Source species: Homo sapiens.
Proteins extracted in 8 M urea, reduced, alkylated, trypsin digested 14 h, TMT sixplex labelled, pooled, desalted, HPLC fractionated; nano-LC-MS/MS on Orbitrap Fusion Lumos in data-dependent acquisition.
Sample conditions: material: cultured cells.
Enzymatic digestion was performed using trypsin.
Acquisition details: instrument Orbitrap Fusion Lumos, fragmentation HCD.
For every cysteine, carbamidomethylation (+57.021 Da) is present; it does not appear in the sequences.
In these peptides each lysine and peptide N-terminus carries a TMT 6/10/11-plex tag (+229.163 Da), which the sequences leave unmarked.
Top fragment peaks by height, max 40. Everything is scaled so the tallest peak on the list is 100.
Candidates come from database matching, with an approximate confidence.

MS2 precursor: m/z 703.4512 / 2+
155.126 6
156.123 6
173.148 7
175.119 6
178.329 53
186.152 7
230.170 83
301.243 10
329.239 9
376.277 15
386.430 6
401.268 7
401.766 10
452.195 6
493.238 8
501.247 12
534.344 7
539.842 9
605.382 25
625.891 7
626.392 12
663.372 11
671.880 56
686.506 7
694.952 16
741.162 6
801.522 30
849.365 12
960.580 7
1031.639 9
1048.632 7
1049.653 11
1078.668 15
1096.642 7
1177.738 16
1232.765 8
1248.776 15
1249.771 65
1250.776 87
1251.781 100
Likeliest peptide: VKDASAK
Posterior probability: 0.90
Modifications: only the fixed ones
Molecular formula: C54[13C]12H115N12[15N]3O17
Monoisotopic mass: 1404.8909 Da
Mass error: -2.2 ppm
Matched intensity: 23%
Bond coverage: 5 of 6
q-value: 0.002
Protein's organism: Homo sapiens
Observed mass: 1404.888 Da
Order taken from the database: S5-A6
Interpreted peaks: 230.170: tag ion, 801.522: b3, 605.382: y4, 376.277: y1, 301.243: a1, 329.239: b1, 534.344: y3, 686.506: b2